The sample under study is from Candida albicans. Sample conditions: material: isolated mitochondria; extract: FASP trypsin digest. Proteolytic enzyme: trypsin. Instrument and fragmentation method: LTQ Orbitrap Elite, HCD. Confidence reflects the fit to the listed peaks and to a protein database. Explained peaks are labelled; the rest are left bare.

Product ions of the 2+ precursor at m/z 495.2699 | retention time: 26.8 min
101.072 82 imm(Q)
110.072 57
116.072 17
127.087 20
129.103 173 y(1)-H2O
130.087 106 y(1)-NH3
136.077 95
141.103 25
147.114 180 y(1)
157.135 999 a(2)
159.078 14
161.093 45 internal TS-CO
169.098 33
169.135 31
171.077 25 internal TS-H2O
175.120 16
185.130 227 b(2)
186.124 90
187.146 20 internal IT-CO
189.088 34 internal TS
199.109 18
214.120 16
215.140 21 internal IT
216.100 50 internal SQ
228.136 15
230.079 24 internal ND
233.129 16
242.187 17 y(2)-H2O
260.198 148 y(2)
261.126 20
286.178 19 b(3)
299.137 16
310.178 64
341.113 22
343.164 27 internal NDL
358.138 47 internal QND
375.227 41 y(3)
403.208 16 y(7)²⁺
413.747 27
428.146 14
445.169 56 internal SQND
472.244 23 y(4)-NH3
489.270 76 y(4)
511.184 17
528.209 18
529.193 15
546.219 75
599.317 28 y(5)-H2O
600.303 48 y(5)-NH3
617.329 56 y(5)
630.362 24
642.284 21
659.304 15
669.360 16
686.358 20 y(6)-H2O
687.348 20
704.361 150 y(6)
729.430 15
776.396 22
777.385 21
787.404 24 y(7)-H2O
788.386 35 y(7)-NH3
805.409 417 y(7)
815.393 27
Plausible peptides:
1. AITSQNDLK	99%
PTMs: none | Chemical formula: C41H72N12O16 | Calculated mass: 988.5189 Da | Mass error: +6.4 ppm | Bond coverage: 7 of 8 | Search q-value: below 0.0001 | Protein match: DUF1682 family protein (CAALFM_C207010WA, A0A1D8PHU4) | Organism: Candida albicans | Neutral mass: 988.525 Da